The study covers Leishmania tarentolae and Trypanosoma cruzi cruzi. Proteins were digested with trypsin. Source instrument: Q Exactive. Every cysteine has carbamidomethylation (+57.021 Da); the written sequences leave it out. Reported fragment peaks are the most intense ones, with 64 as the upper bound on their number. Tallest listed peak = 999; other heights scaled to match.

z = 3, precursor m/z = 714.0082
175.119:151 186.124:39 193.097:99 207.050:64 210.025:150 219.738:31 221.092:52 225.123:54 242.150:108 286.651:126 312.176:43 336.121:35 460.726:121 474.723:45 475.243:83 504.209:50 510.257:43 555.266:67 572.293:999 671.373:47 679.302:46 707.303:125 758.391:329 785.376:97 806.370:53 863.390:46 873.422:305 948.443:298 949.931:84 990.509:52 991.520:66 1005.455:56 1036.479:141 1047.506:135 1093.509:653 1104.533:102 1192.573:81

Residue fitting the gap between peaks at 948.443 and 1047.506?
The residue mass of valine (V) is 99.068, which matches the gap of 99.063.

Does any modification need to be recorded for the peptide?
No modifications to list.

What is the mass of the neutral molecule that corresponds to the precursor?
Mass (neutral) 2139.003 Da, computed as (m/z − 1.00728) × 3.

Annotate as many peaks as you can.
175.119  y1
186.124  GK internal
193.097  GY-CO internal
221.092  GY internal
225.123  b2-NH3
242.150  b2
286.651  y4++
312.176  y2
336.121  DGY internal
474.723  b9++
475.243  y3
555.266  y4-NH3
572.293  y4
671.373  y5
758.391  y6
785.376  b8
873.422  y7
948.443  b9
949.931  y17++
1005.455  y18-NH3++
1036.479  y8
1047.506  b10
1093.509  y9
1104.533  b11
1192.573  y10

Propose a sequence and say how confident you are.
1. IQGKADDGYVGYDSVPYHR 0.99

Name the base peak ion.
m/z 572.293 represents y4, namely the last 4 residues (PYHR), charge 1+.